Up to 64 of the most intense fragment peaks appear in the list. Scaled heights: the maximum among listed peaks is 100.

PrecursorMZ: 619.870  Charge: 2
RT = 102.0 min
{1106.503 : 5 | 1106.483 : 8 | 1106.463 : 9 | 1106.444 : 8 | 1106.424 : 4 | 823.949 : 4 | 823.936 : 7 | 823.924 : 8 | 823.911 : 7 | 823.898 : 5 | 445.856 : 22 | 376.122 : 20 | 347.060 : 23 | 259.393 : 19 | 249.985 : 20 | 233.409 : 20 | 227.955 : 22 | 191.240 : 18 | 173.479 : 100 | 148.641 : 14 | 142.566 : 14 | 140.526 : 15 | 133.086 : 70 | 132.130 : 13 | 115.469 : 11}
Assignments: none
Hits: no peptide assigned

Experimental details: This sample is of Homo sapiens origin. The study characterises the HLA class I immunopeptidome of an Ewing sarcoma cell line expressing HLA-A*02:01 to find presented epitopes of the tumour-associated antigen LOXHD1. Cells were analysed before and after interferon gamma exposure, and the eluted peptides were fractionated into pools before LC-MS. Sample details: run type: fraction series; strain: SK-N-MC expressing HLA-A*02:01; material: cells; health: Ewing sarcoma; treatment: untreated; extract: HLA class I peptides (bb7.2 immunoprecipitation); fraction: 3. Note that the peptides were measured with no protease digestion. Analysis was carried out on Orbitrap Fusion.